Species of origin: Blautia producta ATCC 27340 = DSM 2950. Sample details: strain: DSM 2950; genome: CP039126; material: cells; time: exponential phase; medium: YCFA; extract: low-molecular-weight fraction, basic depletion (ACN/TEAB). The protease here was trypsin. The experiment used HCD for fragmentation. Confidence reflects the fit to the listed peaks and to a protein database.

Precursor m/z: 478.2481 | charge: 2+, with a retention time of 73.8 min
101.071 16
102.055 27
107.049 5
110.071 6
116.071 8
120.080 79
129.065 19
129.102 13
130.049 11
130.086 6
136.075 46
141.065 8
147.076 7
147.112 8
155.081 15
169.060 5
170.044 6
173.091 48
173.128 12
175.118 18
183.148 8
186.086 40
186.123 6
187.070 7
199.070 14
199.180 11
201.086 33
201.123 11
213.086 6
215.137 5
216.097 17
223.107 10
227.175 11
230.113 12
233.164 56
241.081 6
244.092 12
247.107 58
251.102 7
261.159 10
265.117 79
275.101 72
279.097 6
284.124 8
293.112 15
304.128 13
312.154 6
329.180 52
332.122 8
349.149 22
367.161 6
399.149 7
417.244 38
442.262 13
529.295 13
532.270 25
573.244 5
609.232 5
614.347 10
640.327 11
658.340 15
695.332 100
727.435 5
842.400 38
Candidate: LFYDLER
Reliability: fairly high
Not ruled out: none
Mods: none | Molecular formula: C45H66N10O13 | Mass error: +0.6 ppm | Explained intensity: 34% | Cleavages seen: 5 of 6 | Protein match: Ribosomal silencing factor RsfS (rsfS, A0ABX6J352)
Matched peaks: immonium E = 102.06, immonium F = 120.08, immonium Y = 136.08, y1 = 175.12, a2 = 233.16, b2 = 261.16, y3 = 417.24, y4 = 532.27, y5 = 695.33, y6 = 842.40